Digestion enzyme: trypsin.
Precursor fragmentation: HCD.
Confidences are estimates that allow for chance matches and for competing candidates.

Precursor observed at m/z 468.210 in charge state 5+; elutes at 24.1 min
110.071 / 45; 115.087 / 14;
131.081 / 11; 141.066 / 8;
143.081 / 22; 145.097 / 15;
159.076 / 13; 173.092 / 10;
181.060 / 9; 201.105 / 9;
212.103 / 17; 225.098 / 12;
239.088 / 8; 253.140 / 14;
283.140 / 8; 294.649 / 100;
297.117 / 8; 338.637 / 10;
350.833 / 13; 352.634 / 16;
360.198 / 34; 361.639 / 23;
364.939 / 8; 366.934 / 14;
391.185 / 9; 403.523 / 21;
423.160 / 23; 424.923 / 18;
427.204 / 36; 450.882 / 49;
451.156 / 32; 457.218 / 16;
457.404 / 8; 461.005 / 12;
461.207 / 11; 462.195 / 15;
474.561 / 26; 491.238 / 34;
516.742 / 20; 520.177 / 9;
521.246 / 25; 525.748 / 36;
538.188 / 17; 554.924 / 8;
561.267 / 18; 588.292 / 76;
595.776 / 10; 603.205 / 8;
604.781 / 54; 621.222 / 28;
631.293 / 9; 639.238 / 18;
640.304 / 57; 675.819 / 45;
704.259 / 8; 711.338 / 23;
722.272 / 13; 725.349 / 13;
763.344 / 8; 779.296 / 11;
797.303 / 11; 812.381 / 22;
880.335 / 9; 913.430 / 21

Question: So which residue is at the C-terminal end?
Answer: It is arginine (R).

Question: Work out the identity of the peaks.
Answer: 294.65 y5 2+; 588.29 y5; 640.30 y12 2+; 604.78 y11 2+; 450.88 y13 3+; 675.82 y13 2+; 110.07 imm H; 525.75 y9 2+; 427.20 y12 3+; 360.20 y3; 491.24 y4; 451.16 b4-H2O; 474.56 y14 3+; 711.34 y14 2+; 812.38 y7; 143.08 int AA; 913.43 y8; 403.52 y11 3+; 516.74 y9-H2O 2+; 639.24 b6-H2O; 561.27 y10 2+; 538.19 b5-H2O; 457.22 y8 2+; 145.10 int TA-CO; 115.09 int AA-CO; 159.08 int TG; 725.35 y6; 350.83 y9 3+; 225.10 int SH; 131.08 int TG-CO; 797.30 b8-H2O; 173.09 int TA; 595.78 y11-H2O 2+; 631.29 y12-H2O 2+; 141.07 int TG-H2O

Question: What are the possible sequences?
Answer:
* EDSHSTTGTAAASAHTSHPMQGR - almost certain, 99%

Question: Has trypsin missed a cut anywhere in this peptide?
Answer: No site was missed.

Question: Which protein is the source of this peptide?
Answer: CD44 antigen (CD44, P16070), residues 418 to 440.

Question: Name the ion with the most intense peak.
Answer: That's y5 2+ at m/z 294.649, in other words the last 5 residues (PMQGR), charge 2+.